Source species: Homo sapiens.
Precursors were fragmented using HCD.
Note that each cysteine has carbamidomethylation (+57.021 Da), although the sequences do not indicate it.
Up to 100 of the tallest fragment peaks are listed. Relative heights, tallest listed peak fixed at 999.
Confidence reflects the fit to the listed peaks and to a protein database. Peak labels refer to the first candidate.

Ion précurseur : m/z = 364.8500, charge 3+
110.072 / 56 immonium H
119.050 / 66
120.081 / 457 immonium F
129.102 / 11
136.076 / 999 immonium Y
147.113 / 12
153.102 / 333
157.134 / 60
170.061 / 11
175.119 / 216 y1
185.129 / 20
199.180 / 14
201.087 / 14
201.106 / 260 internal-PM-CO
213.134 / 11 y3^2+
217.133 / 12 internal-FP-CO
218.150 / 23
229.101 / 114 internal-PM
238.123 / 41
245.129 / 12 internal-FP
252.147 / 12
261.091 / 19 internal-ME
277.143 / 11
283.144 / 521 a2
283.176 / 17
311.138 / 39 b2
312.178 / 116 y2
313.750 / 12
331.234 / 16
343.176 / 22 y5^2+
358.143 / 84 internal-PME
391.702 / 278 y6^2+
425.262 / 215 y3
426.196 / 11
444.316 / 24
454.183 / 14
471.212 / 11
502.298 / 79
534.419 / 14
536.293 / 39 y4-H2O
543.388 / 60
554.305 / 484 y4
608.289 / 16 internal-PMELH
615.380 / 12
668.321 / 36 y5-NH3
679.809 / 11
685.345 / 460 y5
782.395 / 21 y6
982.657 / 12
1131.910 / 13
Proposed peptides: {"YFPMELHR": "good, 90%"}
Modified residues: none | Elemental formula: C51H73N13O12S | Calculated mass: 1091.5222 Da | Matched intensity: 83% | Cleavages seen: 6 of 7 | From protein: Heme oxygenase 2 (HMOX2, P30519) | Location: 98-105 | Organism: Homo sapiens